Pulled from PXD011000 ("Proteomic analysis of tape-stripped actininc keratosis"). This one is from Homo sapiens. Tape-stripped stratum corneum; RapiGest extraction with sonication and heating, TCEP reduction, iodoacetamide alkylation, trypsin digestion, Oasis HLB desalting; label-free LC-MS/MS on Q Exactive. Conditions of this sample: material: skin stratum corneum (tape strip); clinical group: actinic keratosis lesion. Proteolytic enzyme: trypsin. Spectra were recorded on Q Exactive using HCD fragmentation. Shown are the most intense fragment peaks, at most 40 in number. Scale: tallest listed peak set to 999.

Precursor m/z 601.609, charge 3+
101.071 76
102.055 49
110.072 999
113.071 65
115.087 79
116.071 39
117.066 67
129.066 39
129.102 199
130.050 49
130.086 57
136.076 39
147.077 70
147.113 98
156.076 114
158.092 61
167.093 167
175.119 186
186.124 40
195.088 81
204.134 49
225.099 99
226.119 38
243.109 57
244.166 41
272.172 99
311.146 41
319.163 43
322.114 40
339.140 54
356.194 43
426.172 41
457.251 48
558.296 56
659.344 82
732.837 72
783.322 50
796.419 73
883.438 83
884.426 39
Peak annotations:
| m/z | ion |
|---|---|
| 175.12 | y1 |
| 457.25 | y4 |
| 558.30 | y5 |
| 659.34 | y6 |
| 883.44 | y8 |
| 732.84 | y13²⁺ |
| 339.14 | b3 |
| 426.17 | b4 |
| 783.32 | b7 |
| 158.09 | y1-NH3 |
| 117.07 | a1 |
| 311.15 | a3 |
| 167.09 | int(GH-CO) |
| 195.09 | int(GH) |
| 225.10 | int(HS) |
| 226.12 | int(PQ) |
| 101.07 | imm Q |
| 110.07 | imm H |
| 136.08 | imm Y |
Rank 1: [+57.0215]-SGHSGYHHSHTTPQGR (more likely than not, 65%); SGH[+57.0215]SGYHHSHTTPQGR (less likely, 10%); another sequence or form (less likely, 25%)
The peaks do not settle the modification site.